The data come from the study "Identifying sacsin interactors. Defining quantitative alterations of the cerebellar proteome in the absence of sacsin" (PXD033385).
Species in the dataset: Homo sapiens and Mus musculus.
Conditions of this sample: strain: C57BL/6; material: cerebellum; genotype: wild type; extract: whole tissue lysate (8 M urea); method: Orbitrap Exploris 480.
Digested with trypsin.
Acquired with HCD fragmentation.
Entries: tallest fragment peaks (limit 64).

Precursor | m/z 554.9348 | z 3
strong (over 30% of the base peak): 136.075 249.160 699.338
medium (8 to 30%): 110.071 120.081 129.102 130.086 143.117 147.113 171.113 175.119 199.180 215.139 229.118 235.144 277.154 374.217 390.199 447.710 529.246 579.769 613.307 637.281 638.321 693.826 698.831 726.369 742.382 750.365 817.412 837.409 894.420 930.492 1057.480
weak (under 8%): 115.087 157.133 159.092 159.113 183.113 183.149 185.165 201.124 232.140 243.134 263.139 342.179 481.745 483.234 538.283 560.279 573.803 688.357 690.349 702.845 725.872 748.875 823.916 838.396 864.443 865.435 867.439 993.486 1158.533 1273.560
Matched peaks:
y1 +R: 175.119
y5: 613.307
y6 +H: 750.365
y7 +S: 837.409
y8 +G: 894.420
y8++: 447.710
y9 +Y: 1057.480
y9++: 529.246
y10 +T: 1158.533
y10++: 579.769
y11 +D: 1273.560
y11++: 637.281
y12++ +I: 693.826
b2 +YI: 277.154
a2: 249.160
ID-CO internal: 201.124
ID internal: 229.118
imm(H): 110.071
imm(F): 120.081
imm(Y): 136.075
Rank 1: YIIDTYGSHGAFYR
Conf.: confident, 99%
Calculated monoisotopic mass: 1661.7838 Da; Share of listed intensity explained: 51%; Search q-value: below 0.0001; Order not fixed by the main ion series: Y1-I2, G10-Y13